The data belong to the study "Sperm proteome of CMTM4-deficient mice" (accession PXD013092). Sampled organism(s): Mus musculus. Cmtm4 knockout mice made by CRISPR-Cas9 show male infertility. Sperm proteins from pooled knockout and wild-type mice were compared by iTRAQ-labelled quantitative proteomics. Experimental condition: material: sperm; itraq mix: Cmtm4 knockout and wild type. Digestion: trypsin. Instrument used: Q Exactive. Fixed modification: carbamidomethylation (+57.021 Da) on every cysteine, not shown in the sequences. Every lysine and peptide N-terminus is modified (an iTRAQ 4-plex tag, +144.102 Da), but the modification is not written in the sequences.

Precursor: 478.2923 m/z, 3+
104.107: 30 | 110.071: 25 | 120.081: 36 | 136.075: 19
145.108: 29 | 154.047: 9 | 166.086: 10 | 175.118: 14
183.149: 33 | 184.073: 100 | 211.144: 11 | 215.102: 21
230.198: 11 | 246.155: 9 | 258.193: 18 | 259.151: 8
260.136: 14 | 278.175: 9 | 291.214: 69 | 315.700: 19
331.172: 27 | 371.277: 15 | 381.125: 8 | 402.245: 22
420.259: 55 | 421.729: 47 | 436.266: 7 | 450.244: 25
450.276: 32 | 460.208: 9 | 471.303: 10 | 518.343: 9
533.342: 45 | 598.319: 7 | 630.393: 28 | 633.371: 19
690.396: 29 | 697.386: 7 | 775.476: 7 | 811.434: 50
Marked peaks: 120.081 imm F, 145.108 tag ion, 230.198 a1, 258.193 b1, 291.214 y1, 315.700 y4^2, 371.277 b2, 402.245 y2-H2O, 420.259 y2, 518.343 b3, 533.342 y3, 630.393 y4, 633.371 b4, 690.396 b5
Candidate: ILFDGIPLEK (99%)
Modified residues: only the fixed ones
Chemical formula: C63[13C]6H113N13[15N]2O17
Mass error: -2.1 ppm
Share of listed intensity explained: 42%
Bonds covered: 9 of 9
From protein: Methylmalonyl-CoA mutase, mitochondrial (Mmut, P16332)
Location: 170-179
Species: Mus musculus
Residues the ladder does not order: none